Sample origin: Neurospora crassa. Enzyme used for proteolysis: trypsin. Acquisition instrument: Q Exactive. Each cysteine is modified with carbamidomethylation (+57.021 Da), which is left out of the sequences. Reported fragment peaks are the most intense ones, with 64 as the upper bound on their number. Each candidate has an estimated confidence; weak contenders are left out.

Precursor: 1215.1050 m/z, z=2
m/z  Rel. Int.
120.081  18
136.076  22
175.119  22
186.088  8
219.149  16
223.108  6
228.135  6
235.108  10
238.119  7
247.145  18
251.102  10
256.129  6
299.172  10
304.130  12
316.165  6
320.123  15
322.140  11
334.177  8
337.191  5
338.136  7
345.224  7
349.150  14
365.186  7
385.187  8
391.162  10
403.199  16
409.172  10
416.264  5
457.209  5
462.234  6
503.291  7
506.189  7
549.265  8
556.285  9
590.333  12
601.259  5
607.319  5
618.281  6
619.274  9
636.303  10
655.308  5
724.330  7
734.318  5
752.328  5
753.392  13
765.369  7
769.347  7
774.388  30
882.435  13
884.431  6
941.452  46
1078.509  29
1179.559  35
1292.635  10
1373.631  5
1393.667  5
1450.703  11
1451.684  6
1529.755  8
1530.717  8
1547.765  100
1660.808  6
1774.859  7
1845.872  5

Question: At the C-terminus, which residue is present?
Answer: R (arginine).

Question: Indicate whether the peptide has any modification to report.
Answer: None to report.

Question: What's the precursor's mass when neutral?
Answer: Result 2428.195 Da; calc: (m/z − 1.00728) × 2.

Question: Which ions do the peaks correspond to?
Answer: 120.081 [imm. F], 136.076 [imm. Y], 175.119 [y1], 186.088 [int(AN)], 219.149 [a2], 223.108 [int(SY-CO)], 228.135 [int(NL)], 235.108 [int(FS)], 238.119 [int(PGT-H2O)], 247.145 [b2], 251.102 [int(SY)], 256.129 [int(PGT)], 299.172 [int(ANL)], 304.130 [int(FSS-H2O)], 316.165 [b3-H2O], 320.123 [int(SSY-H2O)], 322.140 [int(FSS)], 334.177 [b3], 338.136 [int(SSY)], 345.224 [y3], 349.150 [int(YAN)], 403.199 [b4-H2O], 409.172 [int(SSYA)], 416.264 [y4], 462.234 [int(YANL)], 503.291 [y5], 590.333 [y6], 607.319 [int(PGTITH)], 655.308 [b6], 752.328 [b7-NH3], 753.392 [y7], 765.369 [y15-H2O 2+], 769.347 [b7], 774.388 [y15 2+], 882.435 [b8], 884.431 [y8], 941.452 [y9], 1078.509 [y10], 1179.559 [y11], 1292.635 [y12], 1393.667 [y13], 1450.703 [y14], 1529.755 [y15-H2O], 1530.717 [y15-NH3], 1547.765 [y15], 1774.859 [y17]

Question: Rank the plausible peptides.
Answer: VFSSYANLPGTITHGMYSSAAVR
Reliability: almost certain

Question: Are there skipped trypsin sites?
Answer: None present.